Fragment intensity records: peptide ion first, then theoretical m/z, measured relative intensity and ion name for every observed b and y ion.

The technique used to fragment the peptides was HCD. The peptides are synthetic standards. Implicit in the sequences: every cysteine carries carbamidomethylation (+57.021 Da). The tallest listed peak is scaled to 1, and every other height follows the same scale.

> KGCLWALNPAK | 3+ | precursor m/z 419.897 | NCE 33
147.1128 0.270 [y1]
158.1050 0.020 [y3^2]
186.1237 0.050 [b2]
218.1499 0.170 [y2]
315.2027 1.000 [y3]
323.1625 0.060 [b5^2]
346.1544 0.170 [b3]
429.2456 0.340 [y4]
459.2384 0.390 [b4]
542.3297 0.270 [y5]
613.3668 0.440 [y6]
645.3177 0.120 [b5]
716.3549 0.190 [b6]
799.4461 0.030 [y7]
829.4389 0.020 [b7]

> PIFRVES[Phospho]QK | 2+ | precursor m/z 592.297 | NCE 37
147.1128 1.000 [y1]
211.1441 0.510 [b2]
358.2125 0.080 [b3]
514.3137 0.390 [b4]
613.3820 0.140 [b5]
742.4246 0.450 [b6]

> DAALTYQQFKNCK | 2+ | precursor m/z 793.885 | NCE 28
147.1128 0.080 [y1]
187.0713 0.310 [b2]
258.1085 1.000 [b3]
307.1435 0.180 [y2]
371.1925 0.240 [b4]
421.1864 0.320 [y3]
472.2402 0.210 [b5]
476.7371 0.030 [y7^2]
549.2814 0.200 [y4]
558.2687 0.130 [y8^2]
608.7926 0.340 [y9^2]
635.3035 0.060 [b6]
665.3347 0.370 [y10^2]
696.3497 0.240 [y5]
700.8532 0.310 [y11^2]
720.8325 0.020 [b12^2]
736.3718 0.150 [y12^2]
763.3621 0.060 [b7]
824.4083 0.220 [y6]
891.4207 0.050 [b8]
952.4669 0.240 [y7]
1038.4891 0.040 [b9]
1115.5303 0.430 [y8]
1166.5841 0.020 [b10]
1216.5779 0.490 [y9]
1280.6270 0.030 [b11]
1329.6620 0.070 [y10]
1400.6991 0.010 [y11]

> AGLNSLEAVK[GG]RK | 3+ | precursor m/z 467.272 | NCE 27
129.0659 0.090 [b2]
147.1128 0.090 [y1]
242.1499 0.080 [b3]
422.7536 0.130 [y6^2]
443.2249 0.030 [b5]
479.2956 0.120 [y7^2]
522.8116 0.480 [y8^2]
579.8331 1.000 [y9^2]
636.3751 0.390 [y10^2]
664.8859 0.630 [y11^2]
715.4573 0.100 [y5]
844.4999 0.120 [y6]
957.5840 0.030 [y7]

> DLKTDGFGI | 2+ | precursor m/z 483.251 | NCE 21
132.1019 0.390 [y1]
189.1234 1.000 [y2]
229.1183 0.240 [b2]
336.1918 0.050 [y3]
357.2133 0.030 [b3]
389.1925 0.030 [b7^2]
417.7032 0.140 [b8^2]
425.7371 0.020 [y8^2]
458.2609 0.030 [b4]
508.2402 0.020 [y5]
573.2878 0.050 [b5]
609.2878 0.080 [y6]
630.3093 0.120 [b6]
737.3828 0.620 [y7]
777.3777 0.560 [b7]
834.3992 0.520 [b8]